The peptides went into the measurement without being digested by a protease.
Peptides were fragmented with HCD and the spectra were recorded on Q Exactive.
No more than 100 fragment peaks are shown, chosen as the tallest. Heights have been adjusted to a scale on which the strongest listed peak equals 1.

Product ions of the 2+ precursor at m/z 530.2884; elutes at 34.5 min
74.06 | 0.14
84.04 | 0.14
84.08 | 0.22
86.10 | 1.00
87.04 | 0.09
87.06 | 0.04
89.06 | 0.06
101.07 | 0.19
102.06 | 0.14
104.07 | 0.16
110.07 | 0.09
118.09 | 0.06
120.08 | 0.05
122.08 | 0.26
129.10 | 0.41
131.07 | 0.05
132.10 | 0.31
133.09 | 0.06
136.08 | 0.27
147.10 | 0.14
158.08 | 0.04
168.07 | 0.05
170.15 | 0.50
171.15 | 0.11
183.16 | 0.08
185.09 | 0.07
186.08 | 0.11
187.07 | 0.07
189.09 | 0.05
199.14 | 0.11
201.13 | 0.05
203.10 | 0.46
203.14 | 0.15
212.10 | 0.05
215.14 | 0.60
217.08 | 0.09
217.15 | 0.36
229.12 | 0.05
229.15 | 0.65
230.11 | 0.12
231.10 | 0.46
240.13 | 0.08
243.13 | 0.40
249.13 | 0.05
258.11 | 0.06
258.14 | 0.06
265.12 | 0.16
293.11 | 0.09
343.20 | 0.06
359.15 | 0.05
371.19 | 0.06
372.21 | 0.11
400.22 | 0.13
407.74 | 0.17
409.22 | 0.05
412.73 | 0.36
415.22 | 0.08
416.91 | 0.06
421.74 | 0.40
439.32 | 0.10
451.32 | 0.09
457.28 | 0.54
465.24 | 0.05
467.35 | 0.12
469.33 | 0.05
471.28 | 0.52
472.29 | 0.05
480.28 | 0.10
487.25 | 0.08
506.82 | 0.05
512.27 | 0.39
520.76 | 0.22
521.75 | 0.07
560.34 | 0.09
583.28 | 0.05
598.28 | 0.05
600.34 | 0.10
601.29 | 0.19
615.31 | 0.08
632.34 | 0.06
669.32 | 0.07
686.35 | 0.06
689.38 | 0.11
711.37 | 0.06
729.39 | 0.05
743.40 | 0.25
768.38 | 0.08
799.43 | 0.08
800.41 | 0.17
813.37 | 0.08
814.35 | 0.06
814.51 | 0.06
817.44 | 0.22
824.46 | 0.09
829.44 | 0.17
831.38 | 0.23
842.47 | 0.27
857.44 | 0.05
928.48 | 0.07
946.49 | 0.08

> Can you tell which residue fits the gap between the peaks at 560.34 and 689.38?
Gap: 129.04 | Match: glutamate (E) | Residue mass: 129.04

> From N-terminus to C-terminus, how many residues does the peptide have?
9 residues long.

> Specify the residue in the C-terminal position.
L/I = leucine or isoleucine.

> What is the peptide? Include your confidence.
1. LEQEKTQAL	99%

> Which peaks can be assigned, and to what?
| m/z | ion |
|---|---|
| 74.06 | imm T |
| 84.04 | imm E-H2O |
| 84.08 | imm K-NH3 |
| 86.10 | imm L/I |
| 101.07 | imm Q |
| 102.06 | imm E |
| 132.10 | y1 |
| 203.14 | y2 |
| 215.14 | a2 |
| 243.13 | b2 |
| 343.20 | a3 |
| 371.19 | b3 |
| 400.22 | y7-H2O²⁺ |
| 409.22 | y7²⁺ |
| 415.22 | y4-NH3 |
| 487.25 | internal QEKT |
| 560.34 | y5 |
| 689.38 | y6 |
| 711.37 | b6-H2O |
| 729.39 | b6 |
| 799.43 | y7-H2O |
| 800.41 | y7-NH3 |
| 817.44 | y7 |
| 829.44 | a7 |
| 857.44 | b7 |
| 928.48 | b8 |
| 946.49 | y8 |